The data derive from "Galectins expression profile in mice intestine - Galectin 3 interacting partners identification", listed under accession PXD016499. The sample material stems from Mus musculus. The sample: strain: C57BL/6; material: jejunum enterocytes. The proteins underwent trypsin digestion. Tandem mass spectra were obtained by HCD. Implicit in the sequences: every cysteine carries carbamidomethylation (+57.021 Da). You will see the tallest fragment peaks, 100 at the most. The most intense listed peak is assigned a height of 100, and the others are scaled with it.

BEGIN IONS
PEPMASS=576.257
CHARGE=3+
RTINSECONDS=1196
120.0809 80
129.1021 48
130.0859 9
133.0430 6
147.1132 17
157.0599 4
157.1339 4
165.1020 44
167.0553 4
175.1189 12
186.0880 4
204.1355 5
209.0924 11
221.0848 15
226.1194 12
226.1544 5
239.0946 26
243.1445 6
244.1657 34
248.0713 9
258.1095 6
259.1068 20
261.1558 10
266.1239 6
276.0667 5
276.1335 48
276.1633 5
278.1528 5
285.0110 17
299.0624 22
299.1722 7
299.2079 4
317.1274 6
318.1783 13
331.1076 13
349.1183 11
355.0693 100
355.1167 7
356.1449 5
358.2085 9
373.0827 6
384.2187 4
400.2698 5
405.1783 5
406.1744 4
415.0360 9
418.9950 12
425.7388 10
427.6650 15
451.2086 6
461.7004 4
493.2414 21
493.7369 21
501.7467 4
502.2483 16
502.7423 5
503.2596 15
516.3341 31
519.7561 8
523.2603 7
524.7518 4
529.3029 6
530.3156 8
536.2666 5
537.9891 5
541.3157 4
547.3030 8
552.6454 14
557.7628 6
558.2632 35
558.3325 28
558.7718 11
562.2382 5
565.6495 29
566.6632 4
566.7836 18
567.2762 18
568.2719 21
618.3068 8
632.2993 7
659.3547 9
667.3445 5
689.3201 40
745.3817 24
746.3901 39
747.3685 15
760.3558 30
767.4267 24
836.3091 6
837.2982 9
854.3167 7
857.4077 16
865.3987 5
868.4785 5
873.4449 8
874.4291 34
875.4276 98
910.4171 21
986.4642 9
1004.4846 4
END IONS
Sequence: QHQGQCDLAGEGQGGGK
Confidence in the match: 0.90
Alternatives: n/a
Elemental formula: C67H107N25O27S
Monoisotopic mass: 1725.7489 Da
Share of listed intensity explained: 17%
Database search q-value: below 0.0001
Source protein: Elongation factor-like GTPase 1 (Efl1, Q8C0D5)
Residues: 911-927
Organism: Mus musculus
Peak annotations: 147.1132 (y1), 204.1355 (y2), 261.1558 (y3), 318.1783 (y4), 503.2596 (y6), 632.2993 (y7), 689.3201 (y8), 760.3558 (y9), 873.4449 (y10), 266.1239 (b2), 451.2086 (b4), 854.3167 (b7), 427.6650 (b7++), 129.1021 (y1-H2O), 130.0859 (y1-NH3), 243.1445 (y3-H2O), 562.2382 (b5-NH3), 836.3091 (b7-H2O), 837.2982 (b7-NH3), 133.0430 (Imm-C(cam))
Probably mixed in: FQESEERPK (2+), giving 244.1657 (y2), 276.1335 (b2), 400.2698 (y3), 405.1783 (b3), 745.3817 (y6), 874.4291 (y7)